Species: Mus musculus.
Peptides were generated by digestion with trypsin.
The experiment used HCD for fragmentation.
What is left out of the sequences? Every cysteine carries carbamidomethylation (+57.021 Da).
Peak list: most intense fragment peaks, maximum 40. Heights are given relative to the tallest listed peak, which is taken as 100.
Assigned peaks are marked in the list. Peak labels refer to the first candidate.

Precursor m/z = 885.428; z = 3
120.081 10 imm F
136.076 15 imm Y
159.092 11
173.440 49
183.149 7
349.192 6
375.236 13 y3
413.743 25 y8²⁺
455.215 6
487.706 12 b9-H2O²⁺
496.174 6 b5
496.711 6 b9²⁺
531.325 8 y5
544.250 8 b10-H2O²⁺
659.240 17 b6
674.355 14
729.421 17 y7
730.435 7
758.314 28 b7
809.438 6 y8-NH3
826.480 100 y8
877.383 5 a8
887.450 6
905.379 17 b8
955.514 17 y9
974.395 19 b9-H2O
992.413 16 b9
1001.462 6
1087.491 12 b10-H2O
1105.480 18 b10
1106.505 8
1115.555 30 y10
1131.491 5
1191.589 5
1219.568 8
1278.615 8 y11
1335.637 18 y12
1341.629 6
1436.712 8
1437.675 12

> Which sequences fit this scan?
HGGEDYVFSLLTGYCEPPTGVSLR
Match confidence: almost certain

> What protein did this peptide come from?
Cytochrome c1, heme protein, mitochondrial (Cyc1, Q9D0M3), residues 205 to 228.

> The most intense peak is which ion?
The annotation at m/z 826.480 is y8, which stands for the last 8 residues (PPTGVSLR), charge 1+.